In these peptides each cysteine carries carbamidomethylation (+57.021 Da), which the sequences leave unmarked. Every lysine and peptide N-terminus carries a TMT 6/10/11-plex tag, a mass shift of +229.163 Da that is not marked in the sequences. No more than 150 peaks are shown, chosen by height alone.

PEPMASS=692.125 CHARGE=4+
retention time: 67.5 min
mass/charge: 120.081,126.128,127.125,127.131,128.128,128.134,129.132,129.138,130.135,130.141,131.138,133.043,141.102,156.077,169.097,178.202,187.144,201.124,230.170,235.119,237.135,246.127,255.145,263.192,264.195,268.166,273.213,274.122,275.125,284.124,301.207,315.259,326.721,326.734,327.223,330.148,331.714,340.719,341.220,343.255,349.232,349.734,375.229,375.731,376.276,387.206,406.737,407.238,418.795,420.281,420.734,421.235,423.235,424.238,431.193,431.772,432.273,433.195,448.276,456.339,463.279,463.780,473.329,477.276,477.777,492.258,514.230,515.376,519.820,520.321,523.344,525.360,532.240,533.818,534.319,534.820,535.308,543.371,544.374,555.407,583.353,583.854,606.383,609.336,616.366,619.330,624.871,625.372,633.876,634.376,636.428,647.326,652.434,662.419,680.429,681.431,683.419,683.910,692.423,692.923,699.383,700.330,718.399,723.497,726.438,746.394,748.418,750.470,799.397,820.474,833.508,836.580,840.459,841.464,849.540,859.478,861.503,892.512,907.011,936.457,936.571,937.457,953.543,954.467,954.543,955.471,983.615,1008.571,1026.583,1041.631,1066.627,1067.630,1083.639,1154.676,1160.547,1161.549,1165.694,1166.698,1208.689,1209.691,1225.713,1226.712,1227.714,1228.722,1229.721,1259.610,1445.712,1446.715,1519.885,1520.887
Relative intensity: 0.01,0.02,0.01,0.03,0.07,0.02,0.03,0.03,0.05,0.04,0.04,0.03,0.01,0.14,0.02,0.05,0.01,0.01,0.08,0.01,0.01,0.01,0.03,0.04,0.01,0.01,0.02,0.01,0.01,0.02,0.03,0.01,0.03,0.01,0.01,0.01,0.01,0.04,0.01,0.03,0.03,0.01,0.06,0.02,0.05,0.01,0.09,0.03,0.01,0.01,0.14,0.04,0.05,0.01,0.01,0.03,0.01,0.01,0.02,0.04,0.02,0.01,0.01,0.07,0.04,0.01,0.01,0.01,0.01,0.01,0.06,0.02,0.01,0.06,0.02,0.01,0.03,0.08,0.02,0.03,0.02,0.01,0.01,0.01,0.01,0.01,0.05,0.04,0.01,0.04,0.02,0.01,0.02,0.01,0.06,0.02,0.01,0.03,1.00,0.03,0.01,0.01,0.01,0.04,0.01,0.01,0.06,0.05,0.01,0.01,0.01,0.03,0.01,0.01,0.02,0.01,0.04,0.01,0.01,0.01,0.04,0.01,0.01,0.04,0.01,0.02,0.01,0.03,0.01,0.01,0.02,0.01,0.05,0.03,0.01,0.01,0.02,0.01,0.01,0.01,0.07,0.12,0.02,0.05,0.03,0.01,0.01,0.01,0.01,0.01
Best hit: LLSHCLLVTLASHHPADFTPAVH [secure]
Chemical formula: C123[13C]4H198N33[15N]O33S
Calculated mass: 2764.4686 Da
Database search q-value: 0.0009
Precursor neutral mass: 2764.471 Da
Cleavage: one end was not made by the enzyme
Stretches of unproven order: L10-H14, P15-T19, P20-A21
Fragment assignments:
  120.081 immonium F
  126.128 tag reporter
  127.125 tag reporter
  127.131 tag reporter
  128.128 tag reporter
  128.134 tag reporter
  129.132 tag reporter
  129.138 tag reporter
  130.135 tag reporter
  130.141 tag reporter
  131.138 tag reporter
  133.043 immonium C(cam)
  156.077 y1
  230.170 whole tag
  237.135 y2-H2O
  255.145 y2
  268.166 PAV internal
  284.124 PAD internal
  315.259 a1
  331.714 b4-H2O++
  340.719 b4++
  341.220 b4++ isotope
  343.255 b1
  387.206 CLL internal
  420.734 b5++
  421.235 b5++ isotope
  423.235 y4
  424.238 y4 isotope
  431.193 PADF internal
  433.195 ASHH internal
  456.339 b2
  477.276 b6++
  477.777 b6++ isotope
  515.376 a3
  525.360 b3-H2O
  532.240 PADFT internal
  533.818 b7++
  534.319 b7++ isotope
  534.820 b7++ 2nd isotope
  543.371 b3
  544.374 b3 isotope
  583.353 b8++
  583.854 b8++ isotope
  624.871 b9-H2O++
  625.372 b9-H2O++ isotope
  633.876 b9++
  652.434 a4
  662.419 b4-H2O
  680.429 b4
  681.431 b4 isotope
  840.459 b5
  841.464 b5 isotope
  936.457 y9-H2O
  953.543 b6
  954.467 y9
  954.543 b6 isotope
  955.471 y9 isotope
  1066.627 b7
  1067.630 b7 isotope
  1165.694 b8
  1166.698 b8 isotope
  1519.885 b12-H2O
  1520.887 b12-H2O isotope

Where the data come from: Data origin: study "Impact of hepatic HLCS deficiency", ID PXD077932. organism=Mus musculus. Recorded for this sample: run type: fraction series; material: liver; genotype: Hlcs floxed; time: 24 h fasted; tmt mix: eGFP-injected control and iCre-injected Hlcs liver knockout; fraction: 24. Proteins were digested with trypsin. Run on Orbitrap Fusion Lumos, fragmented with HCD.